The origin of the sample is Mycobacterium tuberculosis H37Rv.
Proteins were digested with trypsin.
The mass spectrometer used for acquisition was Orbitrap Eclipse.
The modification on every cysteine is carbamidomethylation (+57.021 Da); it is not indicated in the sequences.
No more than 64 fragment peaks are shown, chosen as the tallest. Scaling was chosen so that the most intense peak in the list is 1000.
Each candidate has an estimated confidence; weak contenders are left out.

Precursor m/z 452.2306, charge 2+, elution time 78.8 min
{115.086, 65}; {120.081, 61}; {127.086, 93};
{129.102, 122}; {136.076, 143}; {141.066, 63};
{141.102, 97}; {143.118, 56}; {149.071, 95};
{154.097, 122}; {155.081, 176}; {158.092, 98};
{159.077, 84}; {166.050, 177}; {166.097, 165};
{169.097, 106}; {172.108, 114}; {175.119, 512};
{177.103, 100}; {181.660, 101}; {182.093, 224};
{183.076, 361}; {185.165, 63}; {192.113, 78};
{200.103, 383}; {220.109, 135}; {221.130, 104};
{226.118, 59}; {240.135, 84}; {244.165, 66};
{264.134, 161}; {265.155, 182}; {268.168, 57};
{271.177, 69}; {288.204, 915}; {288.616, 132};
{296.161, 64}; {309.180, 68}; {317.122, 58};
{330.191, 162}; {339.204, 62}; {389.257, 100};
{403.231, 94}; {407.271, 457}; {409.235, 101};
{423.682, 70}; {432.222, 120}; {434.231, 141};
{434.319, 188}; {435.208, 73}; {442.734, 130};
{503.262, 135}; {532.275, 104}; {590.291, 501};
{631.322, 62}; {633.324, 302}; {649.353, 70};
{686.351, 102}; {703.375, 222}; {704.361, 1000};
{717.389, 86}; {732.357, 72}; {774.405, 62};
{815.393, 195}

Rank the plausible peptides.
1) AQATEDLR (confidence 99%)

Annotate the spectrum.
y6 704.361, y2 288.204, y1 175.119, b2 200.103, b2-NH3 183.076, y5 633.324, b2-H2O 182.093, y7-NH3 815.393, a2 172.108, y4 532.275, y6-H2O 686.351, y1-NH3 158.092, y3 403.231, y2-NH3 271.177

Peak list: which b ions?
b2.

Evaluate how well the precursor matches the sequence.
The theoretical value, m/z 452.2302, yields a relative error of +1.0 ppm.

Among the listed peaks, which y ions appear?
y1, y2, y3, y4, y5 and y6.

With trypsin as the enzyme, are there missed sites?
Missed sites: 0.